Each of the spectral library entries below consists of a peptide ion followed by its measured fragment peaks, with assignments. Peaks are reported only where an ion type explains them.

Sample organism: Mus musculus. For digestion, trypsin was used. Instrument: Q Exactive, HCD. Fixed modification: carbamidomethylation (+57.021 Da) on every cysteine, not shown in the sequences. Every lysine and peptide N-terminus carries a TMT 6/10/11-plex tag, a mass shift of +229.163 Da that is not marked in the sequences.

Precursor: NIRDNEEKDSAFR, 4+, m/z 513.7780
102.06 20 imm E
112.09 24 imm R-NH3
120.08 94 imm F
158.09 40 y1-NH3
175.12 98 y1
230.17 80 whole tag
305.16 19 y2-NH3
307.20 22 b3²⁺
322.19 9 y2
344.21 69 b1
364.72 40 b4²⁺
393.22 12 y3
421.74 14 b5²⁺
429.30 17 a2
457.30 45 b2
473.29 14 internal KD
476.77 27 y6²⁺
480.26 100 y4
486.26 17 b6²⁺
509.52 9 precursor-NH3⁴⁺
524.95 68 b9³⁺
541.30 16 y7²⁺
541.80 16 y7²⁺ M+1
550.78 14 b7²⁺
553.96 21 b10³⁺
595.28 15 y5
596.37 18 b3-NH3
605.82 13 y8²⁺
662.84 12 y9²⁺
711.40 14 b4-NH3
720.35 11 y10²⁺
Confidence: confident

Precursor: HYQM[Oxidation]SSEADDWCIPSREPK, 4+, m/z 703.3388
101.07 14 imm Q
102.06 6 imm E
136.08 53 imm Y
159.09 20 imm W
217.08 6 internal SE
230.17 84 whole tag
265.65 7 b2²⁺
292.13 7 internal YQ
329.68 84 b3²⁺
339.23 22 a1
367.23 100 b1
376.28 23 y1
403.20 29 b4²⁺
437.71 13 b5-H2O²⁺
470.24 6 internal PSRE
471.78 38 y6²⁺
473.33 35 y2
502.30 11 a2
528.33 15 y7²⁺
530.29 51 b2
584.36 6 y3-H2O
608.34 20 y8²⁺
630.35 6 a3
658.35 35 b3
701.38 45 y9²⁺
741.39 6 b4-CH4SO
758.89 19 y10²⁺
816.40 11 y11²⁺
816.91 13 y11²⁺ M+1
851.93 17 y12²⁺
916.44 6 y13²⁺
925.53 13 y6-NH3
942.56 24 y6
1003.48 6 y15²⁺
Confidence: confident

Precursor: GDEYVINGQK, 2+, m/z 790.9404
136.08 6 imm Y
230.17 100 whole tag
259.20 4 a1
287.19 6 b1
376.28 38 y1
402.22 47 b2
487.31 5 y2-NH3
503.27 11 a3
504.34 5 y2
531.26 33 b3
561.36 18 y3
658.37 4 y4-NH3
666.33 16 a4
675.40 20 y4
694.33 35 b4
765.40 16 a5
782.42 8 precursor-NH3²⁺
788.49 15 y5
793.39 28 b5
887.55 6 y6
906.48 13 b6
1020.52 8 b7
1050.61 4 y7
1179.65 4 y8
Confidence: confident

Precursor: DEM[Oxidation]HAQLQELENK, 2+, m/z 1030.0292
110.07 9 imm H
209.10 3 internal HA
230.17 100 whole tag
317.20 3 a1
345.20 57 b1
376.28 35 y1
446.25 28 a2
473.29 8 y2-NH3
474.24 48 b2
490.32 52 y2
557.28 30 b3-CH4SO
601.35 4 y3-H2O
619.36 26 y3
621.28 4 b3
694.33 26 b4-CH4SO
732.45 24 y4
765.37 13 b5-CH4SO
829.37 3 b5
861.49 11 y5
893.43 21 b6-CH4SO
972.52 10 y6-NH3
989.54 29 y6
998.03 41 precursor-CH4SO²⁺
998.53 67 precursor-CH4SO²⁺ M+1
1006.52 13 b7-CH4SO
1102.63 13 y7
1213.66 4 y8-NH3
1214.67 5 y8-NH3 M+1
1230.68 9 y8
1231.69 11 y8 M+1
1263.62 4 b9-CH4SO
1301.72 11 y9
1438.78 4 y10
Confidence: confident

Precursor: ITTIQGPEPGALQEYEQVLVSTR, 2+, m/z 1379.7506
136.08 4 imm Y
155.08 5 internal GP
158.09 3 y1-NH3
175.12 12 y1
215.14 2 internal TI
226.12 8 internal PGA
227.10 4 internal PE
230.17 100 whole tag
242.15 3 internal IQ
258.11 2 internal QE
276.17 2 y2
315.26 31 a1
339.20 2 internal PGAL
343.25 40 b1
363.20 11 y3
416.31 3 a2
426.29 7 b2-H2O
444.30 29 b2
462.27 7 y4
467.26 3 internal PGALQ
517.36 9 a3
527.34 21 b3-H2O
545.35 45 b3
575.35 9 y5
630.44 10 a4
640.42 11 b4-H2O
658.43 20 b4
674.42 3 y6
758.50 2 a5
786.49 20 b5
802.48 6 y7
843.52 9 b6
931.52 3 y8
1041.61 1 a8
1069.61 6 b8
1070.62 6 b8 M+1
1094.59 3 y9
1095.58 4 y9 M+1
1464.76 2 y12
1689.89 7 y15
Confidence: confident

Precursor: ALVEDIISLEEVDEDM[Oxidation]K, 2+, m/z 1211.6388
230.17 89 whole tag
245.08 3 internal ED
273.21 38 a1
301.21 64 b1
376.28 37 y1
386.30 12 a2
414.29 51 b2
459.31 59 y2-CH4SO
485.36 10 a3
513.36 28 b3
523.31 11 y2
574.34 10 y3-CH4SO
614.40 5 a4
642.40 25 b4
703.38 16 y4-CH4SO
757.43 100 b5
818.41 10 y5-CH4SO
870.52 24 b6
917.48 4 y6-CH4SO
983.59 5 b7
984.60 5 b7 M+1
1046.52 4 y7-CH4SO
1179.64 5 precursor-CH4SO²⁺
1375.68 5 y10-CH4SO
Confidence: confident